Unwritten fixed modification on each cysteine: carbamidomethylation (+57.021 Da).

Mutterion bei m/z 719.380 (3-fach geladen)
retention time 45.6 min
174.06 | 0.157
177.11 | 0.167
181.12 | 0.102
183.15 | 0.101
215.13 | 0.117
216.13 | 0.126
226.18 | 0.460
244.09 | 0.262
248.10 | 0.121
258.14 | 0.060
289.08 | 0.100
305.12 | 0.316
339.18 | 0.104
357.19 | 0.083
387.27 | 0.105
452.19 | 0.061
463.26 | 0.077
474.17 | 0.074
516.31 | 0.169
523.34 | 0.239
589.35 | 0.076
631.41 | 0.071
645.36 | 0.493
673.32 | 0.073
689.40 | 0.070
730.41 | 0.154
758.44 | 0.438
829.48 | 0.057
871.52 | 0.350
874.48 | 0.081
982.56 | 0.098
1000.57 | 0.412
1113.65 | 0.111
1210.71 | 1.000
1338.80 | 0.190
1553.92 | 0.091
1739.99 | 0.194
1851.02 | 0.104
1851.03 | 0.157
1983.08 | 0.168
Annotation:
1210.71	y10
645.36	y5
758.44	y6
1000.57	y8
871.52	y7
244.09	int DQ
1739.99	y15
1338.80	y11
516.31	y4
1983.08	y17
174.06	b1
216.13	int SK
1113.65	y9
387.27	y3
1851.02	y16-NH3
289.08	b2
982.56	y8-H2O
1553.92	y13
474.17	b4
Proposed peptides: {"[Acetyl]-MDQGESKKPIELLEELVR": "near certain"}
Modified residues: acetylation on the N-terminus; Calculated mass: 2155.1195 Da; Cleavages seen: 14 of 17; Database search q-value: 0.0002; From protein: Gamma-tubulin complex component (LOC112286005, A0A2K1K833); Protein positions: 1-18; Precursor neutral mass: 2155.118 Da; Order not shown by the fragments: S6-K7, L16-R18

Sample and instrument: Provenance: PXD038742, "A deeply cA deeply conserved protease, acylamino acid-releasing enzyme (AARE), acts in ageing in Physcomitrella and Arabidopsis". Experimental condition: organism: Physcomitrella patens. Proteins were cut into peptides with trypsin. The spectra were recorded on Q Exactive.